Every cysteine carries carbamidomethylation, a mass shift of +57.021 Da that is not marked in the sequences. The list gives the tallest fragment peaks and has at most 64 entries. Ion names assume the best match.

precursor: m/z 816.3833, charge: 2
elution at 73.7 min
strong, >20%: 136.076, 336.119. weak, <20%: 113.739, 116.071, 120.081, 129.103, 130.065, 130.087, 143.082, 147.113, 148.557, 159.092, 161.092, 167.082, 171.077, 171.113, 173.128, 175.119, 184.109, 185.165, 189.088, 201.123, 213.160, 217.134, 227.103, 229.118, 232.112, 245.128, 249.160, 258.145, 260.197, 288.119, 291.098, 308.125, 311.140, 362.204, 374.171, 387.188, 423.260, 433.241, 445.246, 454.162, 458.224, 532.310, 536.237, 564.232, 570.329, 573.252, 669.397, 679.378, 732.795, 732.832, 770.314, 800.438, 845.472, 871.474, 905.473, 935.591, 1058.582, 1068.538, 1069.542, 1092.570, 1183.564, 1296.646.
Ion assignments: 147.113 -> y1, 362.204 -> y3, 433.241 -> y4, 532.310 -> y5, 679.378 -> y6, 905.473 -> y8, 1068.538 -> y9, 1183.564 -> y10, 1296.646 -> y11, 336.119 -> b3, 564.232 -> b5, 129.103 -> y1-H2O, 130.087 -> y1-NH3, 258.145 -> y2-NH3, 308.125 -> a3, 536.237 -> a5, 171.113 -> int(VA), 201.123 -> int(ID-CO), 227.103 -> int(PE), 229.118 -> int(ID), 374.171 -> int(PEF), 120.081 -> imm(F), 136.076 -> imm(Y), 1069.542 -> y9 13C
Best hit: DGYIDYPEFVASQK (99%)
Modifications: none
Intensity explained: 64%
Bond coverage: 9 of 13
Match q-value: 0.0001
Observed mass: 1630.752 Da
Another precursor seems to contribute: TSTDNNEAMVFYLK/2 at m/z 816.88, with 189.088 -> b2, 260.197 -> y2, 423.260 -> y3, 570.329 -> y4, 669.397 -> y5, 800.438 -> y6, 871.474 -> y7

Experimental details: The proteins underwent trypsin digestion. Spectra were acquired on Q Exactive.